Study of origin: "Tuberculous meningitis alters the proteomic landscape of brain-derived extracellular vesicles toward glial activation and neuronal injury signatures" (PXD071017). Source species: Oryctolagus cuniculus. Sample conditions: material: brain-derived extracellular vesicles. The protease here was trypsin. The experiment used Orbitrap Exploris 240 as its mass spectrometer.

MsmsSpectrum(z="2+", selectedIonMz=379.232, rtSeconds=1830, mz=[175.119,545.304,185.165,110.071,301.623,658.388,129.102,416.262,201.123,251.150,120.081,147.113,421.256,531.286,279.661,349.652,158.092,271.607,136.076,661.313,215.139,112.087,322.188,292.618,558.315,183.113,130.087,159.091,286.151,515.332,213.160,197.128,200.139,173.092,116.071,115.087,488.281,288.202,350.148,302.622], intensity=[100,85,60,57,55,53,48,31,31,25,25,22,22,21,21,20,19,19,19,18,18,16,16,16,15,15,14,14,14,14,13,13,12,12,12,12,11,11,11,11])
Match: VIELGAR
Est. probability: 35%
Could also be: VLGDVVR, 25%; VIEIAGR, 10%
The evidence is split between these peptides.
Measured neutral mass: 756.449 Da
Peak identities, taking the likeliest candidate:
112.087 → imm. R-NH3
158.092 → y(1)-NH3
175.119 → y(1)
185.165 → a(2)
213.160 → b(2)
286.151 → y(3)-NH3
416.262 → y(4)
545.304 → y(5)
658.388 → y(6)